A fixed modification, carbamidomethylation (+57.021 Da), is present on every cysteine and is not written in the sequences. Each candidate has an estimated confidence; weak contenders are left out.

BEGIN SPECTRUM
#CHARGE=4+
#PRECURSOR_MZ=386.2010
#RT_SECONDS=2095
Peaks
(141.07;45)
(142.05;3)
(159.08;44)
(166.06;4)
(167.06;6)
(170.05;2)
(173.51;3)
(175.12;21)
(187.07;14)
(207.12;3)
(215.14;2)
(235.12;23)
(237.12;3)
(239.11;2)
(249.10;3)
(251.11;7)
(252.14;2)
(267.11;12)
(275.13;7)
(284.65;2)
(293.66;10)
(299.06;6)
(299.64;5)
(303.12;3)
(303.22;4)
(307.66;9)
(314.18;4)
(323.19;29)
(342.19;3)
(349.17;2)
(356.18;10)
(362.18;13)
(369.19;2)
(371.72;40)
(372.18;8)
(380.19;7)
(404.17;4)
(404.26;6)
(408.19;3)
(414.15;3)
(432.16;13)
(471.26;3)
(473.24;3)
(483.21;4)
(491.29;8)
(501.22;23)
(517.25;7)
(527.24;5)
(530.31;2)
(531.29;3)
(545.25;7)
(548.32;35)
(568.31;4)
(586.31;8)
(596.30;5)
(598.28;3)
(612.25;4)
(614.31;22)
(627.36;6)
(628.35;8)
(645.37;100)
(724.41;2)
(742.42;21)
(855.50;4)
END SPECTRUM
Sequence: GEPHHELPPGSTKR [0.99]
Mods: none | Formula: C66H104N22O21 | Theoretical neutral mass: 1540.7746 Da | Explained intensity: 72% | Species: Homo sapiens | Precursor neutral mass: 1540.775 Da | Order taken from the database: G1-E2, P3-E6
Peak annotations: y6 = 645.37 | a2 = 159.08 | y7 2+ = 371.72 | y5 = 548.32 | y6 2+ = 323.19 | internal-EPHH = 501.22 | internal-PH = 235.12 | internal-PHHEL = 614.31 | y7 = 742.42 | y1 = 175.12 | b2 = 187.07 | internal-HEL-H2O = 362.18 | internal-HE = 267.11 | y4 = 491.29 | y6-NH3 = 628.35 | internal-PHH = 372.18 | internal-HEL = 380.19 | b10-H2O 2+ = 517.25 | internal-HH = 275.13 | y6-H2O = 627.36 | y3 = 404.26 | y6-H2O 2+ = 314.18 | y8 = 855.50 | internal-PPGSTK = 568.31 | internal-HHE = 404.17 | y2 = 303.22 | internal-PH-CO = 207.12 | internal-PGSTK = 471.26 | internal-HE-H2O = 249.10 | y5-NH3 = 531.29 | internal-HE-CO = 239.11 | y7-H2O = 724.41 | y5-H2O = 530.31

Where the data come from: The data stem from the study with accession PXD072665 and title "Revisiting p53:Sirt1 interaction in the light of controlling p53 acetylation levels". Sample species: Homo sapiens. Conditions of this sample: material: recombinant acetylated p53 with Sirt1; genotype: p53 wild type (tetrameric), acetylated by p300; treatment: Sirt1 deacetylation with NAD+; time: 0 min after Sirt1 addition; extract: ArgC digest. Acquired with HCD fragmentation.